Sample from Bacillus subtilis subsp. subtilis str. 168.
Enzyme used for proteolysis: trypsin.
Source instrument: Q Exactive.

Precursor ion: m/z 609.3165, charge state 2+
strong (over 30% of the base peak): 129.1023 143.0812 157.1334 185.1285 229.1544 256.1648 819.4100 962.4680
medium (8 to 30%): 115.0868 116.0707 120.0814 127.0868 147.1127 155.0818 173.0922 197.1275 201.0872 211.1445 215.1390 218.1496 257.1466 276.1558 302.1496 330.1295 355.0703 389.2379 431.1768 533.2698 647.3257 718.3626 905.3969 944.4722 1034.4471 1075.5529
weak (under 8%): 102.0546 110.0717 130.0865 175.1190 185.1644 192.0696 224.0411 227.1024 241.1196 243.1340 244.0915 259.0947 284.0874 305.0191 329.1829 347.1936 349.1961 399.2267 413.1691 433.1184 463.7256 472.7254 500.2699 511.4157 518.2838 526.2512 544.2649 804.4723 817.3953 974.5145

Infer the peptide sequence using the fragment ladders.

Precursor: m/z 609.3165; charge: 2+; neutral mass: 1216.618 Da.

Series: y; read from: C-terminus; start: water plus a proton (19.018):
y1 147.1127: +128.0949 = K
y2 276.1558: +129.0431 = E
y3 389.2379: +113.0821 = L/I
y4 518.2838: +129.0459 = E
y5 647.3257: +129.0419 = E
y6 718.3626: +71.0369 = A
y7 819.4100: +101.0474 = T
y8 962.4680: +143.0580 = E(+14.02)
y9 1075.5529: +113.0849 = L/I
Whole peptide (MH+) minus the last y ion: 142.07 = maybe A + A

b series (read from the N-terminus; start 1.007, a proton):
b2 143.0812: +142.0739 = maybe A + A
b3 256.1648: +113.0836 = L/I
b4 399.2267: +143.0619 = E(+14.02)
b5 500.2699: +101.0432 = T

Putting the steps together: [142.0739]LE(+14.02)TAEELEK. This is not a full sequence. Any L could be I.

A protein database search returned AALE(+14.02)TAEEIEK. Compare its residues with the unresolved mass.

AA accounts for the 142.0739 gap (calc. 142.074).
Peptide mass: 1216.619 Da (calculated).

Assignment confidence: 90%
Annotation: 147.1127: y1 | 276.1558: y2 | 389.2379: y3 | 518.2838: y4 | 647.3257: y5 | 718.3626: y6 | 819.4100: y7 | 962.4680: y8 | 1075.5529: y9 | 143.0812: b2 | 256.1648: b3 | 399.2267: b4 | 500.2699: b5 | 129.1023: y1-H2O | 130.0865: y1-NH3 | 115.0868: a2 | 330.1295: int AEE | 431.1768: int TAEE | 102.0546: imm(E)